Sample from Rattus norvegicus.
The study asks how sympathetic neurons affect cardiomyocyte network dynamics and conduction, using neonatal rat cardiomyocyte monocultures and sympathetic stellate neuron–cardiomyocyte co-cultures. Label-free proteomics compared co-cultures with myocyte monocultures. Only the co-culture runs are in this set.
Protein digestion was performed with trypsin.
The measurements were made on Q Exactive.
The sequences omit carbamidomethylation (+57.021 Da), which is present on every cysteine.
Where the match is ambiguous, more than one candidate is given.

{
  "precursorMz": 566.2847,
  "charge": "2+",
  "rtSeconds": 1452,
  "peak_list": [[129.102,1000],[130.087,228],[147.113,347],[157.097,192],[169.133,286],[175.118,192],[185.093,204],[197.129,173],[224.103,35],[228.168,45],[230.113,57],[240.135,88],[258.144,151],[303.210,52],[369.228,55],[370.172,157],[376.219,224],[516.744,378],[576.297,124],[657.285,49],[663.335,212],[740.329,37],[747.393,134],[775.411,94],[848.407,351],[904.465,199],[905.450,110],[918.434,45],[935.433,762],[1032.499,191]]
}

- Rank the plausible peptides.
  VPSGQSAETQK
Reliability: 99%
Alternative assignments: none

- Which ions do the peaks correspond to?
  y1-H2O at 129.102 | y9 at 935.433 | y10(2+) at 516.744 | y8 at 848.407 | y1 at 147.113 | a2 at 169.133 | y1-NH3 at 130.087 | y3 at 376.219 | y6 at 663.335 | PS internal at 185.093 | PS-CO internal at 157.097 | y10 at 1032.499 | b2 at 197.129 | PSGQ internal at 370.172 | y2-NH3 at 258.144 | y5 at 576.297 | TQ internal at 230.113 | y9-NH3 at 918.434

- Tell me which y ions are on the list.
  y1, y3, y5, y6, y8, y9 and y10.